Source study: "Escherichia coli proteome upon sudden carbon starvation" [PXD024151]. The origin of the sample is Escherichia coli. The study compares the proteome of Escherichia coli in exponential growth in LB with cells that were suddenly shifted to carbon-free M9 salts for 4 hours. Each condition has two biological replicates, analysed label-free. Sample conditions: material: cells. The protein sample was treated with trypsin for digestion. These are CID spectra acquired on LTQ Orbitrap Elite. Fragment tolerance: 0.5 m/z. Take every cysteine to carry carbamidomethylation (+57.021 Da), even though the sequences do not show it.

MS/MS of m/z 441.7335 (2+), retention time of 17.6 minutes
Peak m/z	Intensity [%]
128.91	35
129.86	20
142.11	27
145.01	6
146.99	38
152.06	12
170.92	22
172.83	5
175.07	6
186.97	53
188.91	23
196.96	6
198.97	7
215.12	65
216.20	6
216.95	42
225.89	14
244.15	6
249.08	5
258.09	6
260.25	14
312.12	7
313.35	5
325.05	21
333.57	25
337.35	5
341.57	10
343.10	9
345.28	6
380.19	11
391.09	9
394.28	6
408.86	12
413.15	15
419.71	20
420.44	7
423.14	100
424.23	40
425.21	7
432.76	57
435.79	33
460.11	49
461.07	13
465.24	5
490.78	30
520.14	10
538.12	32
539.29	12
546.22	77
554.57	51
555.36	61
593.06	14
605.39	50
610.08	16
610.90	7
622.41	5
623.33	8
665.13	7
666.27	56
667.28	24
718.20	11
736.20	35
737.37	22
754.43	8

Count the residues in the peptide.
The peptide is 7 residues long.

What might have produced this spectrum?
TDKDYLK, probability 99%

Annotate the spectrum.
128.91: y(1)-H2O, 146.99: y(1), 188.91: a(2), 198.97: b(2)-H2O, 216.95: b(2), 333.57: y(5)²⁺, 391.09: y(6)²⁺, 423.14: y(3), 424.23: y(3)+i, 432.76: precursor-H2O²⁺, 460.11: b(4), 461.07: b(4)+i, 520.14: y(4)-H2O, 538.12: y(4), 539.29: y(4)+i, 666.27: y(5), 667.28: y(5)+i, 718.20: b(6)-H2O, 736.20: b(6), 737.37: b(6)+i

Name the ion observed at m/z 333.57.
The identity of the m/z 333.57 peak is y(5)²⁺: the last 5 residues (KDYLK), charge 2+.

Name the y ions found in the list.
y1, y3, y4, y5 and y6.

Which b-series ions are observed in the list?
b2, b4 and b6.

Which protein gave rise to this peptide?
Translocation and assembly module subunit TamA (tamA, P0ADE5), residues 119 to 125.